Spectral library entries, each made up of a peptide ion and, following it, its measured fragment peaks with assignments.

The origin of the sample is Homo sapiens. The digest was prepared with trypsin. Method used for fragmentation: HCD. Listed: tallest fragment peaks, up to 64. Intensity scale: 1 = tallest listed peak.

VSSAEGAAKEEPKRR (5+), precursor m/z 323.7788
101.072: 0.171
102.055: 0.354 (imm E)
107.943: 1.000
110.072: 0.364
116.952: 0.107
120.081: 0.139
125.953: 0.832
129.066: 0.154
129.102: 0.503
130.086: 0.088
131.082: 0.396
134.953: 0.646
137.082: 0.111
137.116: 0.237
139.944: 0.104
143.118: 0.321
143.964: 0.102
147.077: 0.092
147.113: 0.124
152.964: 0.189
159.077: 0.318
164.940: 0.100
164.963: 0.105
171.113: 0.120
171.149: 0.091
172.942: 0.096
173.006: 0.649
175.119: 0.246 (y1)
181.943: 0.244
185.128: 0.187
187.108: 0.087 (b2)
197.128: 0.089
224.007: 0.145
226.006: 0.100
242.018: 0.134
244.017: 0.110
249.207: 0.085
256.129: 0.181 (b3-H2O)
277.165: 0.091
278.688: 0.157 (y4^2)
280.507: 0.095
287.011: 0.081
289.656: 0.174
311.158: 0.098
316.504: 0.196
316.833: 0.383
325.682: 0.133
327.166: 0.102 (b4-H2O)
338.533: 0.100 (y8^3)
356.703: 0.395
381.220: 0.438 (y10^3)
398.688: 0.129
407.730: 0.196 (y6^2)
413.238: 0.087
418.231: 0.399
438.197: 0.081
447.912: 0.117 (y12^3)
471.780: 0.134 (y7^2)
507.299: 0.244 (y8^2)
518.232: 0.100
549.352: 0.092
571.325: 0.212 (y10^2)
615.347: 0.166
626.843: 0.095 (y11-H2O^2)
Confidence: firm, 99%